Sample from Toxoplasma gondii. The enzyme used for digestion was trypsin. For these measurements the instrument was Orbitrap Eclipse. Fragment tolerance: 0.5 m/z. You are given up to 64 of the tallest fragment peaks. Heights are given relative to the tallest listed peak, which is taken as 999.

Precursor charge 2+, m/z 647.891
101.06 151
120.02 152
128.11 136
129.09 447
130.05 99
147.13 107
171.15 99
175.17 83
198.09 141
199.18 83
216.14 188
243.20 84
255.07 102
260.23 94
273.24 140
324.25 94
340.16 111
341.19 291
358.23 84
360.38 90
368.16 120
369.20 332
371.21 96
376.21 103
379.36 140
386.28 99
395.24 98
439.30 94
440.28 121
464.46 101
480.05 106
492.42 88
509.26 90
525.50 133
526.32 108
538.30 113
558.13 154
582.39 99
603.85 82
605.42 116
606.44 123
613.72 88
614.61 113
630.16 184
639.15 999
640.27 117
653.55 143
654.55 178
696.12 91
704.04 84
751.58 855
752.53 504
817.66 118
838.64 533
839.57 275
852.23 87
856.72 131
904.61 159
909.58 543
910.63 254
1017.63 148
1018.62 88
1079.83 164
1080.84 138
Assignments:
147.13	y1
260.23	y2
654.55	y6
751.58	y7
838.64	y8
909.58	y9
1079.83	y11
216.14	b2
273.24	b3
386.28	b4
129.09	y1-18
198.09	b2-18
369.20	b4-17
439.30	b5-18
440.28	b5-17
904.61	b10-18
1017.63	b11-18
101.06	a1
358.23	a4
639.15	parent-18^2
752.53	y7 isotope
839.57	y8 isotope
910.63	y9 isotope
1080.84	y11 isotope
Rank 1: QSGLASPPLALIK
Confidence in the match: high, 99%
Elemental formula: C59H103N15O17
Matched intensity: 60%
Bond coverage: 8 of 12
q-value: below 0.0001
Protein: Uncharacterized protein (TGME49_220370, S8F8Q9)
Protein's organism: Toxoplasma gondii